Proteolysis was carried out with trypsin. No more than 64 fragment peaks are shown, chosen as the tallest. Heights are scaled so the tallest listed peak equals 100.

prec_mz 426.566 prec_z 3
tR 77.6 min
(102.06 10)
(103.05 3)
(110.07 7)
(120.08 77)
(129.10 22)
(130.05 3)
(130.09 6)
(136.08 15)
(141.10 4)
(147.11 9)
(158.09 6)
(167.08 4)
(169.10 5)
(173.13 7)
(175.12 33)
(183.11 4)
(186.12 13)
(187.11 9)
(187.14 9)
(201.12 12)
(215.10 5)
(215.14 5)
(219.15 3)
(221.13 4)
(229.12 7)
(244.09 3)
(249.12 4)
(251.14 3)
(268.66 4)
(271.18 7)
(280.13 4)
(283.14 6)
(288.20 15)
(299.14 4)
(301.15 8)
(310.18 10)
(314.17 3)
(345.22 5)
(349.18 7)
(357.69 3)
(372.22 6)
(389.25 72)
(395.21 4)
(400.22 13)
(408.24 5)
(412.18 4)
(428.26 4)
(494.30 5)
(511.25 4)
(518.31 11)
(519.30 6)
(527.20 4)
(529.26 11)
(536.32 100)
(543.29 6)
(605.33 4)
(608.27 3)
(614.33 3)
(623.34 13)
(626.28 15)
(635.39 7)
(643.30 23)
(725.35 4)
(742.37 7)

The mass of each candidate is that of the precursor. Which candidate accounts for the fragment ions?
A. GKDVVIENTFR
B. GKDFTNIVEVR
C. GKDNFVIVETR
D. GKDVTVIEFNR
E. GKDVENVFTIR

Candidate E. b and y ions matched in the spectrum: 4 for A, 3 for B, 3 for C, 6 for D and 12 for E.

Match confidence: 99%
Annotation: 102.06 Imm-E | 120.08 Imm-F | 158.09 y1-17 | 169.10 b2-17 | 175.12 y1 | 186.12 b2 | 187.11 int DV-28 | 187.14 int TI-28 | 201.12 int VE-28 | 215.10 int DV | 215.14 int TI | 221.13 int FT-28 | 229.12 int VE | 244.09 int EN | 249.12 int FT | 268.66 y4^2+ | 271.18 y2-17 | 283.14 b3-18 | 288.20 y2 | 301.15 b3 | 372.22 y3-17 | 389.25 y3 | 400.22 b4 | 511.25 b5-18 | 518.31 y4-18 | 519.30 y4-17 | 529.26 b5 | 536.32 y4 | 543.29 b10-18^2+ | 626.28 b6-17 | 635.39 y5 | 643.30 b6 | 725.35 b7-17 | 742.37 b7